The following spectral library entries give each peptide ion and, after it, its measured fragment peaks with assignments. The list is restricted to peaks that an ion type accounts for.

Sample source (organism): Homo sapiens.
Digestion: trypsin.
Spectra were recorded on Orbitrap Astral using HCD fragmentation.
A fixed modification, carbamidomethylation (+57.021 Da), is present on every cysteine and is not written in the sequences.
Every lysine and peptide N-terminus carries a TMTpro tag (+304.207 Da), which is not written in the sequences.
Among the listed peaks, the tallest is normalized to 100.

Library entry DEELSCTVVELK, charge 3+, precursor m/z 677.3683
BEGIN PEAKS
201.123  13% "internal LS"
229.118  16% "internal VE"
305.214  14% "tag ion"
420.242  15% "b1"
434.294  5% "y1-NH3"
451.319  100% "y1"
549.293  11% "b2"
564.401  61% "y2"
660.319  4% "b3-H2O"
675.435  9% "y3-H2O"
693.445  42% "y3"
763.413  12% "a4"
791.411  63% "b4"
792.517  36% "y4"
860.431  20% "b5-H2O"
878.437  32% "b5"
891.581  4% "y5"
1038.467  17% "b6"
1111.519  7% "a7"
1121.508  38% "b7-H2O"
1139.518  13% "b7"
END PEAKS
Certainty: 99%

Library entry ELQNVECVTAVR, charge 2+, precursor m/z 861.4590
BEGIN PEAKS
175.119  54% "y1"
305.213  14% "tag ion"
434.260  100% "b1"
446.269  12% "y4"
519.347  18% "a2"
547.345  16% "b2"
789.447  36% "b4"
852.947  16% "p-NH3++"
888.521  21% "b5"
933.481  45% "y8"
1047.516  30% "y9"
1175.593  24% "y10"
1288.666  58% "y11"
END PEAKS
Certainty: 99%

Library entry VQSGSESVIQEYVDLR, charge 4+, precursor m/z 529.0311
BEGIN PEAKS
136.075  51% "Y immonium"
145.061  11% "internal SG"
158.092  8% "y1-NH3"
175.119  17% "y1"
251.652  9% "y4++"
271.176  10% "y2-NH3"
288.202  100% "y2"
305.214  10% "tag ion"
376.290  14% "a1"
386.202  8% "y3-NH3"
403.230  35% "y3"
404.284  57% "b1"
502.296  43% "y4"
504.343  10% "a2"
524.529  13% "p-H2O++++"
532.340  17% "b2"
619.374  11% "b3"
665.360  25% "y5"
747.870  8% "y13++"
763.424  12% "b5"
794.402  61% "y6"
922.458  16% "y7"
961.486  16% "b7-H2O"
1035.552  14% "y8"
END PEAKS
Certainty: 99%